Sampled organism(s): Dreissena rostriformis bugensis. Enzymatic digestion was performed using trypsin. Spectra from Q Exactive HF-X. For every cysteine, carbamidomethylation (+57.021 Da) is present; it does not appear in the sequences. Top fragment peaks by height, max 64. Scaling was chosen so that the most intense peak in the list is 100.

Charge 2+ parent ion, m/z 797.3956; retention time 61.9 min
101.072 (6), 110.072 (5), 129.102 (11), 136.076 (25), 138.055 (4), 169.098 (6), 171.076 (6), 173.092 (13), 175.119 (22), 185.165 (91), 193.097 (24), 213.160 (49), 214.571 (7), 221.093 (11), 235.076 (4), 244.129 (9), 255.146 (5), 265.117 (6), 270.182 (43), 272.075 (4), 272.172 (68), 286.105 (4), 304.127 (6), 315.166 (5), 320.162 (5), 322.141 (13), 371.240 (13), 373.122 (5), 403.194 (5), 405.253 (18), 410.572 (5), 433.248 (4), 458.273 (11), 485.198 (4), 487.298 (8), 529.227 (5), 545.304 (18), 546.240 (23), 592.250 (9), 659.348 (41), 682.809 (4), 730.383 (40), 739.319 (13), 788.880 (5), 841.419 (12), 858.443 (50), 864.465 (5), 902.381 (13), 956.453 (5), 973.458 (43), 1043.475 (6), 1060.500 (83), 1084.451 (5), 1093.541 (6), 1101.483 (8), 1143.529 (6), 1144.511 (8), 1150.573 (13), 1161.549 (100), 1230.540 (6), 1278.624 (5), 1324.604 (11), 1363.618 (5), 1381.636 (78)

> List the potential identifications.
LVGYTSDQANSSVPR
Est. probability: 99%
Could also be: none in contention

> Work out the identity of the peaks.
101.07 is imm Q | 136.08 is imm Y | 175.12 is y1 | 185.17 is a2 | 193.10 is internal GY-CO | 213.16 is b2 | 221.09 is internal GY | 255.15 is y2-NH3 | 265.12 is internal YT | 270.18 is b3 | 272.17 is y2 | 304.13 is internal GYT-H2O | 320.16 is internal VGY | 322.14 is internal GYT | 371.24 is y3 | 433.25 is b4 | 458.27 is y4 | 545.30 is y5 | 659.35 is y6 | 682.81 is y13-NH3++ | 730.38 is y7 | 788.88 is precursor-NH3++ | 841.42 is y8-NH3 | 858.44 is y8 | 1043.48 is y10-NH3 | 1060.50 is y10 | 1143.53 is y11-H2O | 1161.55 is y11 | 1324.60 is y12 | 1363.62 is y13-H2O | 1381.64 is y13

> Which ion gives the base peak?
At m/z 1161.549 the ion is y11, which denotes the last 11 residues (TSDQANSSVPR), charge 1+.

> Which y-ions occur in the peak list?
y1, y2, y3, y4, y5, y6, y7, y8, y10, y11, y12 and y13.

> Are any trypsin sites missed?
None.